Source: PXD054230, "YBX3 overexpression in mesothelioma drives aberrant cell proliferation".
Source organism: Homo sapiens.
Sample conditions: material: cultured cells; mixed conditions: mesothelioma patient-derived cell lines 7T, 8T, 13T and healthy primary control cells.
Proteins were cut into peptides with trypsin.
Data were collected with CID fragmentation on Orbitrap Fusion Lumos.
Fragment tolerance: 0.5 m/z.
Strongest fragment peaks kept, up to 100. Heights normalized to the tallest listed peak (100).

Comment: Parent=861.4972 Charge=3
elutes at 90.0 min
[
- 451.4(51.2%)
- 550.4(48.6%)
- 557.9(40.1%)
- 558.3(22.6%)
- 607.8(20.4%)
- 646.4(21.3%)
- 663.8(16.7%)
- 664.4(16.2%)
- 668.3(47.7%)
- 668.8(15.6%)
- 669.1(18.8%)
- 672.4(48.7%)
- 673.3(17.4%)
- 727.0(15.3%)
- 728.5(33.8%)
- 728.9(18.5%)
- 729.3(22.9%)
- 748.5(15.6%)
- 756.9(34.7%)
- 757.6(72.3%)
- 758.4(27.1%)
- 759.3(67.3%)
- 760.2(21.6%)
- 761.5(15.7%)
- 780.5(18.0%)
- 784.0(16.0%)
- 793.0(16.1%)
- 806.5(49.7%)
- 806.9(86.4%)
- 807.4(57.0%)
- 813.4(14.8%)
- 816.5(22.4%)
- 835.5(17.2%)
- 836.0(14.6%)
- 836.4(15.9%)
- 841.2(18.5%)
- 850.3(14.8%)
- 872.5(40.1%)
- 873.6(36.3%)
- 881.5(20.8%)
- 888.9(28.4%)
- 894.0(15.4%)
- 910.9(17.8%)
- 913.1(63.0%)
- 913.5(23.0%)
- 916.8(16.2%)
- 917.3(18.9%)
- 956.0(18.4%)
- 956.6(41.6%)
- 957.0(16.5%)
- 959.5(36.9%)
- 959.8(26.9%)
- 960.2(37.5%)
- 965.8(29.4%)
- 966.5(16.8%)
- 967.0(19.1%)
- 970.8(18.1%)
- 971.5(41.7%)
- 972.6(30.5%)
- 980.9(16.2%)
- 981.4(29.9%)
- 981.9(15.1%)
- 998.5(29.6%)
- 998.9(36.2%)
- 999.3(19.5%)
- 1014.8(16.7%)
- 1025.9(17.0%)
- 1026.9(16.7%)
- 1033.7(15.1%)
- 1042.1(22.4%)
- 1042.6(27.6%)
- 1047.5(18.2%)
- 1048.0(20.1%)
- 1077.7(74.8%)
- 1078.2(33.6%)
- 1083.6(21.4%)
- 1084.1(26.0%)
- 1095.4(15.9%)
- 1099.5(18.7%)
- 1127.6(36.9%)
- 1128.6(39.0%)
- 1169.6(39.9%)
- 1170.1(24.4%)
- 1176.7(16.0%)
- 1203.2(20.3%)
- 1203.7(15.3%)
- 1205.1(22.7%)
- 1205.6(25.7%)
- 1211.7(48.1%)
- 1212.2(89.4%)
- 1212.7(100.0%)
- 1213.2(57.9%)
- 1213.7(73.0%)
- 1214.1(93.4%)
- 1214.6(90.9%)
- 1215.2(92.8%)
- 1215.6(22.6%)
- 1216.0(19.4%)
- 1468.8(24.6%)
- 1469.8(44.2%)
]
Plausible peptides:
1. (+304.21)-LLSRPQDVLEGVVLSPSLEAR [99%]
Modifications: a TMTpro tag on the N-terminus
Precursor error: -2.6 ppm
Share of listed intensity explained: 20%
Bonds covered: 11 of 20
Neutral mass: 2581.470 Da
Order not fixed by the main ion series: L2-D7, V8-L9, P16-S17, L18-E19, A20-R21
Explained peaks: 672.4 [y6+] | 759.3 [y7+] | 872.5 [y8+] | 971.5 [y9+] | 1127.6 [y11+] | 1468.8 [y14+] | 1083.6 [y20++] | 557.9 [b7++] | 663.8 [b9++] | 728.5 [b10++] | 756.9 [b11++] | 806.9 [b12++] | 956.0 [b15++] | 1048.0 [b17++] | 1169.6 [b19++] | 673.3 [y6+ iso1] | 760.2 [y7+ iso1] | 972.6 [y9+ iso1]